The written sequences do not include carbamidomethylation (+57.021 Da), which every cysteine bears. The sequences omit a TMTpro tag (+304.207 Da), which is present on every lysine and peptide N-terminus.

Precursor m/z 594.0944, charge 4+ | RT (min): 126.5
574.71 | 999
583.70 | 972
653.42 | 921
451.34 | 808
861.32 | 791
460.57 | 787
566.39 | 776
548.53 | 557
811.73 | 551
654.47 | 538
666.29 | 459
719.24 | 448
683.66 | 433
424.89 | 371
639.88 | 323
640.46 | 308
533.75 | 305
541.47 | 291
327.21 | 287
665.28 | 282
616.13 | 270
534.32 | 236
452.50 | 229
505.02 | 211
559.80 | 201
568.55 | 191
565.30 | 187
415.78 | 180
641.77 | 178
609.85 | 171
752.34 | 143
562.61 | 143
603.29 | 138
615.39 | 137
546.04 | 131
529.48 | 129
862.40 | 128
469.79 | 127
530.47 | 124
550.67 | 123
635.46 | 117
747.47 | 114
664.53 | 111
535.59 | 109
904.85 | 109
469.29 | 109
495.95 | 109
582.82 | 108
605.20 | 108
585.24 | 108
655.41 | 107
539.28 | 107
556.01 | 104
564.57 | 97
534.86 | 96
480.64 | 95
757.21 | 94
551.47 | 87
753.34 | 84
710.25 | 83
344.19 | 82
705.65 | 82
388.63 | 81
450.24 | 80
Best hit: VFLTTAEVISQQVSDK
Match probability: 99%
Molecular formula: C94[13C]14H179N21[15N]4O33 | Theoretical neutral mass: 2372.3448 Da | Mass error: +1.5 ppm | Backbone bonds with an ion: 9 of 15 | Taxon: Mus musculus | Precursor neutral mass: 2372.348 Da | Order not shown by the fragments: V1-L3, T4-A6, E7-V8
Matched peaks:
451.34: y(1)
452.50: y(1) 13C
548.53: y(7)²⁺
566.39: y(2)
583.70: b(8)²⁺
605.20: y(8)²⁺
639.88: b(9)²⁺
653.42: y(3)
664.53: b(3)
683.66: b(10)²⁺
719.24: y(10)²⁺
747.47: b(11)²⁺ or b(4)-H2O
752.34: y(4)
753.34: y(4) 13C
811.73: b(12)²⁺
861.32: b(13)²⁺
904.85: b(14)²⁺

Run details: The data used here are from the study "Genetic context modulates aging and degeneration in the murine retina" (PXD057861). The sample is from Mus musculus. Experimental condition: material: retina; mixed conditions: nine mouse strains at 4, 12 and 18 months, both sexes, plus pooled carrier channel. The enzyme used for digestion was trypsin. Fragmentation: CID; instrument: Orbitrap Eclipse. Low-resolution MS/MS; allow 0.5 m/z on fragment masses.